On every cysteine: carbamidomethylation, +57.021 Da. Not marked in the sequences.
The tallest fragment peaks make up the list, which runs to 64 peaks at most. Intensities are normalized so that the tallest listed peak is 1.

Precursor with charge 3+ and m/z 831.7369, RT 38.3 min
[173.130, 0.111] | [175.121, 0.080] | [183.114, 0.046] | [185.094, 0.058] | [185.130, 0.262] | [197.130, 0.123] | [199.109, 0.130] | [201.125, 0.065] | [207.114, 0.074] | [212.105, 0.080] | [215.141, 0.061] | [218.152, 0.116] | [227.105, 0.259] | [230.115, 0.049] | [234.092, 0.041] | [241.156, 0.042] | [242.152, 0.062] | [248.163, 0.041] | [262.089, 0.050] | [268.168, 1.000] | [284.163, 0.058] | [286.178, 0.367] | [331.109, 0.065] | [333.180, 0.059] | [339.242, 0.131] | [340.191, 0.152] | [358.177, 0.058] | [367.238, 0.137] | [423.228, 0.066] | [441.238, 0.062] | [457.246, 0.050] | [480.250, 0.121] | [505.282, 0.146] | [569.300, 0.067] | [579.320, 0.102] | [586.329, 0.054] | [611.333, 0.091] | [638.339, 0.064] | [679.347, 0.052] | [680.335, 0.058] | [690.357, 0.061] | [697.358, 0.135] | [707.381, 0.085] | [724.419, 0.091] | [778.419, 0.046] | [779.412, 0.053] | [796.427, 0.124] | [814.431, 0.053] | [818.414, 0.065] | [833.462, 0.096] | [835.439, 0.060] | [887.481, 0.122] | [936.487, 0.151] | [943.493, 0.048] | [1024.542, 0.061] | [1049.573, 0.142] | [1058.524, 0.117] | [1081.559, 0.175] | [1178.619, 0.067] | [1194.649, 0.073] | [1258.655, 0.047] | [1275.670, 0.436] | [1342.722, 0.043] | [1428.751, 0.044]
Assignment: CTSFQENPTSFLGHYLHEVAR - fairly confident
Modified residues: only the fixed ones
Formula: C110H161N31O34S
Theoretical neutral mass: 2492.1543 Da
Mass error: +13.9 ppm
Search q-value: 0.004
From protein: Albumin (Alb, P02770)
Protein positions: 148-168
Organism: Rattus norvegicus
Observed mass: 2492.189 Da
Stretches of unproven order: C1-T2, S3-T9, S10-F11, H17-A20
Assigned peaks: {"175.12": "y1+", "611.33": "y5+", "724.42": "y6+", "887.48": "y7+", "1024.54": "y8+", "1081.56": "y9+", "1194.65": "y10+", "1428.75": "y12+", "262.09": "b2+", "457.25": "y4-NH3+", "331.11": "b3-H2O+", "234.09": "a2+"}

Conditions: The study covers Rattus norvegicus and Cavia porcellus. Whole cochlea protein extraction, SDS-PAGE separation (about 90 µg protein), in-gel trypsin digestion of gel slices; nanoLC (UltiMate 3000) on Q Exactive Orbitrap, data-dependent top-10 MS/MS, label-free. Recorded for this sample: run type: fraction series; material: cochlea (whole tissue); health: healthy; extract: SDS-PAGE in-gel trypsin digest; fraction: gel slice 4. The protein sample was treated with trypsin for digestion. Fragmentation: HCD; instrument: Q Exactive.